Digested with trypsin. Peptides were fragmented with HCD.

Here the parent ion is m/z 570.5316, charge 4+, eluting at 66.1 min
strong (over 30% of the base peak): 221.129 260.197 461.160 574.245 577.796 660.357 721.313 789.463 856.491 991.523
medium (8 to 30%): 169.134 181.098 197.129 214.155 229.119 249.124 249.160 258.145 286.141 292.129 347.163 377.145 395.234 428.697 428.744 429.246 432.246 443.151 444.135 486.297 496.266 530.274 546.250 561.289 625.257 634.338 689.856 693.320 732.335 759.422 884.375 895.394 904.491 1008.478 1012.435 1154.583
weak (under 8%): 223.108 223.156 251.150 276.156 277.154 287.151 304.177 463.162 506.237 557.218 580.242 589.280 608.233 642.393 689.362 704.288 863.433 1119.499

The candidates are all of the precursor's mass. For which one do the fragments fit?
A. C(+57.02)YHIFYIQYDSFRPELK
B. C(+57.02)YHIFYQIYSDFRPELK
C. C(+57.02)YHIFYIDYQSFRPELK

B = C(+57.02)YHIFYQIYSDFRPELK.

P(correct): 99%
Peak annotations: int. HI-CO (223.16); int. IY-CO (249.16); int. HI (251.15); y2 (260.20); int. IY (277.15); int. YQ (292.13); int. FR (304.18); y6++ (395.23); b3-H2O (443.15); b3 (461.16); y4 (486.30); y8++ (496.27); int. SDFR (506.24); int. FRPE (530.27); a4 (546.25); b4 (574.25); y9++ (577.80); y10++ (634.34); y5 (642.39); y11-H2O++ (689.36); y11-NH3++ (689.86); a5 (693.32); b5 (721.31); y6 (789.46); b6 (884.38); y7 (904.49); y8 (991.52); b7 (1012.44); y9 (1154.58)
Looks chimeric with: TFFDNIDPVVEGVEK (3+), giving b2 (249.12); y2 (276.16); y4 (432.25); y5 (561.29); y6 (660.36); y7 (759.42)